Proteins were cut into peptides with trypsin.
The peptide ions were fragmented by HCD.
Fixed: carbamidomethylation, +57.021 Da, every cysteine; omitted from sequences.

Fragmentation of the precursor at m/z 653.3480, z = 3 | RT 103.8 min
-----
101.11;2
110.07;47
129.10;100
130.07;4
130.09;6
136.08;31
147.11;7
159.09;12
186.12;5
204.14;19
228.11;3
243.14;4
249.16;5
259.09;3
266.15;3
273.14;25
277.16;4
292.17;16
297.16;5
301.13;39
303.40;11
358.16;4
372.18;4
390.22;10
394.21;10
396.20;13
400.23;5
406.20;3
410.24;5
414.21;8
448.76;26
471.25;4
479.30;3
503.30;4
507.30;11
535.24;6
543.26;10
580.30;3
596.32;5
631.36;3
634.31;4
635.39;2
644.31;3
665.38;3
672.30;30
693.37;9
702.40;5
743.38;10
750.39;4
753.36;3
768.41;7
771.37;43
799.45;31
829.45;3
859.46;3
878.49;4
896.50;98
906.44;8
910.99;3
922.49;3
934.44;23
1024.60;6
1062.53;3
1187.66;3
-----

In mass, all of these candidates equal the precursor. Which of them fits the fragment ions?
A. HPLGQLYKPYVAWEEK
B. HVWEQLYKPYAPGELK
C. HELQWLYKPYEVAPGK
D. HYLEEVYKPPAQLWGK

Which one? D, HYLEEVYKPPAQLWGK. Matched b and y ion counts: 2 for A, 3 for B, 3 for C and 22 for D.

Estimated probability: 99%
Fragment annotation: y1 (147.11), y2 (204.14), y3 (390.22), y4 (503.30), y5 (631.36), y6 (702.40), y7 (799.45), y7(2+) (400.23), y8 (896.50), y8(2+) (448.76), y9 (1024.60), y10 (1187.66), y14(2+) (829.45), y15(2+) (910.99), b2 (301.13), b3 (414.21), b4 (543.26), b5 (672.30), b6 (771.37), b7 (934.44), b8 (1062.53), b9(2+) (580.30), y1-H2O (129.10), y1-NH3 (130.09), y2-H2O (186.12), b3-H2O (396.20), b6-H2O (753.36), a2 (273.14), a5 (644.31), a6 (743.38), a7 (906.44), internal LE (243.14), internal YL-CO (249.16), internal EE (259.09), internal PPA (266.15), internal YL (277.16), internal YK (292.17), internal PAQ (297.16), internal EEV (358.16), internal LEE (372.18), internal PPAQ (394.21), internal YLE (406.20), internal PAQL (410.24), internal LEEV (471.25), internal PPAQL (507.30), internal YLEE (535.24), internal PAQLW (596.32), internal PPAQLW (693.37), K immonium (101.11), H immonium (110.07), Y immonium (136.08), W immonium (159.09)